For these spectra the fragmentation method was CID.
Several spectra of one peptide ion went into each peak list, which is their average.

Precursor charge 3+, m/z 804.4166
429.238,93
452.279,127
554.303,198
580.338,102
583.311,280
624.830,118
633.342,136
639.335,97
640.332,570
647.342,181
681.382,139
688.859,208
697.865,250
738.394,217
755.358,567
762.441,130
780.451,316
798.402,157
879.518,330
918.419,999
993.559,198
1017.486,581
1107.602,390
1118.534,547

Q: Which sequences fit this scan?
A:
1) APIGIGATVVNNWTVYDGPGPNAK, probability 98%

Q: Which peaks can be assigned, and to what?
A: {"429.238": "y4", "452.279": "b5", "580.338": "b7", "583.311": "y6", "640.332": "y7", "681.382": "b8", "755.358": "y8", "762.441": "b9-18", "780.451": "b9", "798.402": "parent-18^3", "879.518": "b10", "918.419": "y9", "993.559": "b11", "1017.486": "y10", "1107.602": "b12", "1118.534": "y11"}

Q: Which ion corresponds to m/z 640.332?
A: m/z 640.332 is labelled y7, which refers to the last 7 residues (GPGPNAK), charge 1+.